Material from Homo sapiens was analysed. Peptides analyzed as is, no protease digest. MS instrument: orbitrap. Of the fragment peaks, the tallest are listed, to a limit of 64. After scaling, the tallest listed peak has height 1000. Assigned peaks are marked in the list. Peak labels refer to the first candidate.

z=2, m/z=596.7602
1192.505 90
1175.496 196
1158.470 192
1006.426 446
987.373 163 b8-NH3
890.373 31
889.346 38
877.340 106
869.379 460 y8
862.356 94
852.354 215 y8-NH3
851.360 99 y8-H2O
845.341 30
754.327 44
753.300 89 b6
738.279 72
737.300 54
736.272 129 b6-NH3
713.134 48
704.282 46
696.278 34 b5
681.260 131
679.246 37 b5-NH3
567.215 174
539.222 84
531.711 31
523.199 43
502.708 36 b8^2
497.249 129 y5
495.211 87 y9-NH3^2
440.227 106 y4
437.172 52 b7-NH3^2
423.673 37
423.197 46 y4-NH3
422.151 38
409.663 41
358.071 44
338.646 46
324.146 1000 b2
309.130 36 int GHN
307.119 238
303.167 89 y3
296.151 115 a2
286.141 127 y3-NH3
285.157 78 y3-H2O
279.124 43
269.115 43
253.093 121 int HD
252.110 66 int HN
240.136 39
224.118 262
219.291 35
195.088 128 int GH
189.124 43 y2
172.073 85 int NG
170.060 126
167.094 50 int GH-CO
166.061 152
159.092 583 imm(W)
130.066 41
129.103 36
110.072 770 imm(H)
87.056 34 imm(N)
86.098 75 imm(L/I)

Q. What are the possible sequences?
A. WHDEQGHNGL (very strong, 99%)

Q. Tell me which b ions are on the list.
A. b2, b5, b6 and b8.